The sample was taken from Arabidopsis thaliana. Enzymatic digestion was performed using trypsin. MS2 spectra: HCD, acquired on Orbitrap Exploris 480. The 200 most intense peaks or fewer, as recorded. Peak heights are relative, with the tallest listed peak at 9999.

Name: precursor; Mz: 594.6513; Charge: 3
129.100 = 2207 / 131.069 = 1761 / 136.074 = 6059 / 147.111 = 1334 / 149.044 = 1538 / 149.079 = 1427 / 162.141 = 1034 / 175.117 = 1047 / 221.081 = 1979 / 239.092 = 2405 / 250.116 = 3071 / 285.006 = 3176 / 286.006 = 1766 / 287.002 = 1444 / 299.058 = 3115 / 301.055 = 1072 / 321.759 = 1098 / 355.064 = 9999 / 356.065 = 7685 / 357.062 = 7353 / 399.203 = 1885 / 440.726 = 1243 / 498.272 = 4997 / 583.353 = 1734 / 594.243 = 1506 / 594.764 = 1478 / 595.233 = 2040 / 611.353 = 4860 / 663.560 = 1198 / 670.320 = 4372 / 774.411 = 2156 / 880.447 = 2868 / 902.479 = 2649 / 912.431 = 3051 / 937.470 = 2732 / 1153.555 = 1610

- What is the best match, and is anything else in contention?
  RGGQVIYAGPLGQNSHK [very strong]

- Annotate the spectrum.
  y1-H2O at 129.10, imm(Y) at 136.07, y1 at 147.11, b4 at 399.20, y8 2+ at 440.73, b5 at 498.27, b6 at 611.35, y6 at 670.32, b7 at 774.41, y8 at 880.45, b9 at 902.48, y9 at 937.47, y11-H2O at 1153.56

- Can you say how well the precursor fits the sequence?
  Expected m/z 594.6517; deviation -0.7 ppm.